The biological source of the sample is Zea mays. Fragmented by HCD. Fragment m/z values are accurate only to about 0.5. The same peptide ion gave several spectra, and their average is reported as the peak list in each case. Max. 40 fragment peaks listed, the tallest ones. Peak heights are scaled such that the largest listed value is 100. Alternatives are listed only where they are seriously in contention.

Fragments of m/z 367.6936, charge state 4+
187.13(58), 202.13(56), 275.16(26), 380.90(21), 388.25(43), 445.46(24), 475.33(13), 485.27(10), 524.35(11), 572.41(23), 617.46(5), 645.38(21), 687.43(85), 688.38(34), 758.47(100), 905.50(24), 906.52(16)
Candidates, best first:
1. ADLHHLAM(ox)FLAGR: more likely than not, 70%
Peak labels:
187.13(58) <b2>, 202.13(56) <n/a>, 275.16(26) <n/a>, 380.90(21) <n/a>, 388.25(43) <n/a>, 445.46(24) <n/a>, 475.33(13) <n/a>, 485.27(10) <n/a>, 524.35(11) <n/a>, 572.41(23) <n/a>, 617.46(5) <n/a>, 645.38(21) <n/a>, 687.43(85) <b6>, 688.38(34) <b6 isotope>, 758.47(100) <b7>, 905.50(24) <b8>, 906.52(16) <b8 isotope>